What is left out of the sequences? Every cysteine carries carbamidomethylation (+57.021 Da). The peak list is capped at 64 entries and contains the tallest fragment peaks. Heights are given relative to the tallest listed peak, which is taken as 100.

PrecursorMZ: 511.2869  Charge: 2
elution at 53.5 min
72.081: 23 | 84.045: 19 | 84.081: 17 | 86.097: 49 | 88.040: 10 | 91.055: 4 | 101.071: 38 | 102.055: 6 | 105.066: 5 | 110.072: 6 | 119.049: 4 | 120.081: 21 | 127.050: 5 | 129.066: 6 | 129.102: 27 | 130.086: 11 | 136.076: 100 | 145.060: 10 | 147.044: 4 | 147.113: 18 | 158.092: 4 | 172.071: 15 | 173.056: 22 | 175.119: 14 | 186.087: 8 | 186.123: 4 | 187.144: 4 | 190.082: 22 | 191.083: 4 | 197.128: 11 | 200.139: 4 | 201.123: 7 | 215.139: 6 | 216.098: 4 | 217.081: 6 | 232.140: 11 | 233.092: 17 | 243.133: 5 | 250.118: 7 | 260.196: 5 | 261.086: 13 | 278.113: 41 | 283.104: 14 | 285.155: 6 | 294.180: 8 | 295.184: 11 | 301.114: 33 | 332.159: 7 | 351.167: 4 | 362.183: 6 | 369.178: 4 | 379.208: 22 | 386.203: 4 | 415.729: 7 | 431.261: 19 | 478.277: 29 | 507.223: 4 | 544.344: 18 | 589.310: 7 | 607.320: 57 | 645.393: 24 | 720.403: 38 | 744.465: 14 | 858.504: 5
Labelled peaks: 147.113 is y1 +K; 260.196 is y2 +L; 431.261 is y4 +GN; 544.344 is y5 +I; 645.393 is y6 +T; 744.465 is y7 +V; 858.504 is y8 +N; 278.113 is b2 +YN; 129.102 is y1-H2O; 130.086 is y1-NH3; 261.086 is b2-NH3; 250.118 is a2; 285.155 is int(IGN); 386.203 is int(TIGN); 72.081 is V immonium; 84.081 is K-NH3 immonium; 86.097 is L/I immonium; 136.076 is Y immonium
What it could be:
- YNVTIGNLK	99%
Modified residues: none | Chemical formula: C46H76N12O14 | Precursor mass error: -1.1 ppm | Bonds covered: 7 of 8 | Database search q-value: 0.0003 | Protein match: Rhamnogalacturonan lyase (PBR_1231, D8E070) | Organism: Segatella baroniae | Residues whose order the peaks leave open: G6-N7
Probable second peptide in the scan: DGQIEVFGR (2+), giving 173.056 is b2; 175.119 is y1; 232.140 is y2; 301.114 is b3; 379.208 is y3; 478.277 is y4; 607.320 is y5; 720.403 is y6

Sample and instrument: The sample under study is from Segatella baroniae B14. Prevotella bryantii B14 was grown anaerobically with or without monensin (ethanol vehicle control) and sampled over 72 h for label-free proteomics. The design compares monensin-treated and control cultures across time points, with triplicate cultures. Recorded for this sample: strain: B14; material: cells; medium: M2-B. Digestion: trypsin. Tandem mass spectra were obtained on Q Exactive HF by means of HCD fragmentation.